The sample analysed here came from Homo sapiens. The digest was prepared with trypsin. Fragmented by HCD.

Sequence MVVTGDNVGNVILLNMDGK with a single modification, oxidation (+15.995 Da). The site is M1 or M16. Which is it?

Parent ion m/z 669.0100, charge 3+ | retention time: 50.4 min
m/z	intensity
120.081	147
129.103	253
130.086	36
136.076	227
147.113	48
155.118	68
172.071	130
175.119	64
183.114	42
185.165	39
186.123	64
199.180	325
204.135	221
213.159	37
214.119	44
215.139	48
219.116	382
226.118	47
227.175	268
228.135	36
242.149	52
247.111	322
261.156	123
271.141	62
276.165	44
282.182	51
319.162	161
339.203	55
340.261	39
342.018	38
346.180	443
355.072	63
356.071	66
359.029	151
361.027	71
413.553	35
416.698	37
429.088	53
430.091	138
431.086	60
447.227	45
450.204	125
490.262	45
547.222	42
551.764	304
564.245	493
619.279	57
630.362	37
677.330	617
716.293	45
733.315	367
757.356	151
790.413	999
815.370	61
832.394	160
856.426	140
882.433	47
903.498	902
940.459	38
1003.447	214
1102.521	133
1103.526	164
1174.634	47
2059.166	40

The peptide is M(ox)VVTGDNVGNVILLNMDGK, with the modification on M1. M1 fits y6 at 677.330, y7 at 790.413 and y8 at 903.498; the alternative, M16, fails to.

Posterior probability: 99%
Peaks accounted for:
y1 147.113
y2 204.135
y3 319.162
y4 450.204
y5 564.245
y6 677.330
y7 790.413
y8 903.498
b2 247.111
b3 346.180
b4 447.227
b6 619.279
b7 733.315
b8 832.394
b10 1003.447
b11 1102.521
y1-H2O 129.103
y1-NH3 130.086
y2-H2O 186.123
y5-NH3 547.222
b2-CH4SO 183.114
b3-CH4SO 282.182
b7-NH3 716.293
b8-NH3 815.370
a2 219.116
internal-GN 172.071
internal-VI-CO 185.165
internal-IL-CO 199.180
internal-VI 213.159
internal-NV 214.119
internal-IL 227.175
internal-LN 228.135
internal-NVG 271.141
internal-ILL 340.261
b11 M+1 1103.526